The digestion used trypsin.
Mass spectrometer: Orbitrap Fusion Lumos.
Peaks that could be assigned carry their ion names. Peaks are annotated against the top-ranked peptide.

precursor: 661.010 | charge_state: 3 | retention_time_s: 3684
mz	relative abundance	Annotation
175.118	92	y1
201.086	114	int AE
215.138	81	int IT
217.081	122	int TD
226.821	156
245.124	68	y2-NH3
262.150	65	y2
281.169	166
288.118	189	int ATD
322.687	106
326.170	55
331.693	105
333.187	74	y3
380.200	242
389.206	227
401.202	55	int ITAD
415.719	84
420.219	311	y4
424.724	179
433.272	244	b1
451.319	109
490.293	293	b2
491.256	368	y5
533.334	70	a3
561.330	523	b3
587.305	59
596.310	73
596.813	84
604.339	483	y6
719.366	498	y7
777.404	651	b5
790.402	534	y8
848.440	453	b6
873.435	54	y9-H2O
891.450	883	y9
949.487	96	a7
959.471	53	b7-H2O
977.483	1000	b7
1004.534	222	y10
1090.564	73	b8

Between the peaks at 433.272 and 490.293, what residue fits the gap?
The difference is 57.021, which corresponds to glycine (G), residue mass 57.021.

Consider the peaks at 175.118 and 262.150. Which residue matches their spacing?
The interval measures 87.032 and matches serine (S), residue mass 87.032.

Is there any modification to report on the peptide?
Yes, namely a TMTpro tag on the N-terminus.

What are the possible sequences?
{"[TMTpro]-QGATDAEITADLASASR": "99%"}

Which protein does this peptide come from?
Alpha-amylase (malA, Q6MKU9), residues 398 to 414.